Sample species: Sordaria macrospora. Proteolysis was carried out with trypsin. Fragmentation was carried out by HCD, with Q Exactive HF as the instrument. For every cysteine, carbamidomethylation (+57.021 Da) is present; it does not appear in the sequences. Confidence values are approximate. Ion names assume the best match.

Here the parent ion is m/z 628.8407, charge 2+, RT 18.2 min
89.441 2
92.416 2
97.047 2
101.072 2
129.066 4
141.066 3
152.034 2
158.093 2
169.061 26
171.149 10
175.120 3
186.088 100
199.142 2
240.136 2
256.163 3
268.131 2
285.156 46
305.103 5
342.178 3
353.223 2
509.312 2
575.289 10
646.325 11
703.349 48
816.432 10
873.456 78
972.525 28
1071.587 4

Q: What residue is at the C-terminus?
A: R, arginine.

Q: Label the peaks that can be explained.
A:
* 186.09 = b2
* 873.46 = y9
* 703.35 = y7
* 285.16 = b3
* 972.53 = y10
* 169.06 = b2-17
* 646.33 = y6
* 171.15 = int. VV-28
* 575.29 = y5
* 816.43 = y8
* 1071.59 = y11
* 129.07 = int. GA
* 175.12 = y1
* 268.13 = b3-17
* 158.09 = a2
* 101.07 = immonium Q
* 199.14 = int. VV

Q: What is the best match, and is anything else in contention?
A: GQVVGLGAGQQSR - near certain, 99%

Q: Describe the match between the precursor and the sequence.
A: The expected m/z is 628.8389, making the error +2.8 ppm.

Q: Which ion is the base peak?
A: The peak at m/z 186.088 is b2: the first 2 residues (GQ), charge 1+.